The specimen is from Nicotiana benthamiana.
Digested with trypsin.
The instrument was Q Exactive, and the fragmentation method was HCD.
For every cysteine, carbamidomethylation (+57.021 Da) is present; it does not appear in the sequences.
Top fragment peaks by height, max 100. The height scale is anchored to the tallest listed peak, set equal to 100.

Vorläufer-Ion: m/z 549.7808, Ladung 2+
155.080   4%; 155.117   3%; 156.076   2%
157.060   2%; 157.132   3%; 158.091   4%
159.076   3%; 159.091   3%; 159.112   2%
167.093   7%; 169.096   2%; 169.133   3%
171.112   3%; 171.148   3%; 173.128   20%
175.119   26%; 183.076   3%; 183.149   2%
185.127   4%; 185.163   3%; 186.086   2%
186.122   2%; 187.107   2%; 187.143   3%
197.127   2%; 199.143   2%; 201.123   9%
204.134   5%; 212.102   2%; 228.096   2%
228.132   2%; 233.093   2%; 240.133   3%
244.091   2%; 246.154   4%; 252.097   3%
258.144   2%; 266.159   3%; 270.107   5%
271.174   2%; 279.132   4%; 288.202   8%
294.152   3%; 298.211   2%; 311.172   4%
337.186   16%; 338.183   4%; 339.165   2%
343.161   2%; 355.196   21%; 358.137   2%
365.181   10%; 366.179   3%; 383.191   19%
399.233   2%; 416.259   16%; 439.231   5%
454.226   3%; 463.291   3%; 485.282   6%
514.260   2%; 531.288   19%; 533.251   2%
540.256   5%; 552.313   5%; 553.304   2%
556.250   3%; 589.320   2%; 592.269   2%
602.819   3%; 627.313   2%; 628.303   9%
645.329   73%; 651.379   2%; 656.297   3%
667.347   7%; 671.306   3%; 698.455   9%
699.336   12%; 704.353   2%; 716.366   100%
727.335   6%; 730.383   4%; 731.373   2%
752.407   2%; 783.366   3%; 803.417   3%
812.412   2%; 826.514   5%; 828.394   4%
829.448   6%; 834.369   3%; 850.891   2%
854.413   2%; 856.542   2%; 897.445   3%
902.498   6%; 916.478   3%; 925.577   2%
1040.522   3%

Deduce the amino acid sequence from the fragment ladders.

The precursor at m/z 549.7808 with charge 2+ has a neutral mass of 1097.547 Da.

y series, C-terminal end first, starting from the mass of water plus a proton (19.018):
y1 175.119: +156.101 = R
y2 288.202: +113.083 = L/I
y3 416.259: +128.057 = Q
y4 531.288: +115.029 = D
y5 645.329: +114.041 = N
y6 716.366: +71.037 = A
y7 829.448: +113.082 = L/I
y8 916.478: +87.030 = S
Difference between MH+ and the last y ion: 182.08 = an unassigned stretch

Starting from a proton (1.007), the b series reads from the N-terminus:
b ion 183.076: +182.069 = an unassigned stretch
b ion 270.107: +87.031 = S
b ion 383.191: +113.084 = L/I
b ion 454.226: +71.035 = A

Partial sequence: <gap 182.069>SLANDQLR. L stands for leucine or isoleucine, which have the same mass.

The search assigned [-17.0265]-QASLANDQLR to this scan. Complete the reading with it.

[-17.0265]-QA weighs 182.069, for the gap of 182.069.
The whole peptide comes to 1097.547 Da, against 1097.547 measured.

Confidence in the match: 99%
Peak assignments:
y6: 716.366
y5: 645.329
y1: 175.119
a4: 355.196
int(SL-28): 173.128
y4: 531.288
b4: 383.191
y3: 416.259
y6-17: 699.336
b4-18: 365.181
y5-17: 628.303
int(SL): 201.123
y2: 288.202
y7: 829.448
b3: 270.107
int(LA): 185.127
y1-17: 158.091
a2: 155.080
b5: 454.226
b2: 183.076
y8: 916.478
int(LA-28): 157.132
int(AS): 159.076
b3-18: 252.097
int(AN): 186.086
y4-17: 514.260
y2-17: 271.174
y5-18: 627.313
int(NDQ): 358.137
int(DQ): 244.091
y3-17: 399.233